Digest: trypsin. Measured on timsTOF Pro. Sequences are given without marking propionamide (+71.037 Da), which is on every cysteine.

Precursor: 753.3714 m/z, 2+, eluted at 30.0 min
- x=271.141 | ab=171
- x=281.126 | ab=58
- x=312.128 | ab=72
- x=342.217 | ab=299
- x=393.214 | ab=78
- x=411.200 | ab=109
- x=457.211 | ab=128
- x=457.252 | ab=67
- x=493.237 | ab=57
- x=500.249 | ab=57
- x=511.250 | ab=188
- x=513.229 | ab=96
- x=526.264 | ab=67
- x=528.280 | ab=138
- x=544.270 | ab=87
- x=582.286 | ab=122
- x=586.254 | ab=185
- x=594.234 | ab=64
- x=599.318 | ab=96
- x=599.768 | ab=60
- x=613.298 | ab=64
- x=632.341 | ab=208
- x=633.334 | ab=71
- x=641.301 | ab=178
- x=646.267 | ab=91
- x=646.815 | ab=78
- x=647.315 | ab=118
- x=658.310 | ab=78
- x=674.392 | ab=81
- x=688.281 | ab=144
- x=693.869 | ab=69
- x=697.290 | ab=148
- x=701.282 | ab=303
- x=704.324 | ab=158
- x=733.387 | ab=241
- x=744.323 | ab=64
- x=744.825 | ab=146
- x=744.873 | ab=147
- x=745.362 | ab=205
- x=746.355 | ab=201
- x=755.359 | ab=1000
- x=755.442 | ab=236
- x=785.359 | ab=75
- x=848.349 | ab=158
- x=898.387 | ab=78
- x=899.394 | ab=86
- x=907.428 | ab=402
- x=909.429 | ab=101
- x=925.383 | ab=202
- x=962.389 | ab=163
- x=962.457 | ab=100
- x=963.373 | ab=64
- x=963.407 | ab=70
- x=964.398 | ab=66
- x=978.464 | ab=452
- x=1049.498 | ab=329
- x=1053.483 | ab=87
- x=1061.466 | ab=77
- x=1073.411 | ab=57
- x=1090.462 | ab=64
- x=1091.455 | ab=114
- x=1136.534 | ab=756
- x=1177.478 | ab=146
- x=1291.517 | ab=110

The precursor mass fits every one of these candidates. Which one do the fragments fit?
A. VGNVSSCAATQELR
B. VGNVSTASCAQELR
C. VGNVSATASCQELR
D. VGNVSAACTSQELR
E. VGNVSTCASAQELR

Answer: D
Counting the matched b and y ions gives 5 for A, 3 for B, 5 for C, 9 for D and 3 for E.

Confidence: 0.99
Assignments:
m/z 271.141: b3
m/z 511.250: b6-NH3
m/z 528.280: b6
m/z 582.286: b7-NH3
m/z 599.318: b7
m/z 632.341: y5
m/z 733.387: y6
m/z 744.873: parent-NH3^2+
m/z 755.359: b8-H2O
m/z 907.428: y7
m/z 978.464: y8
m/z 1049.498: y9
m/z 1136.534: y10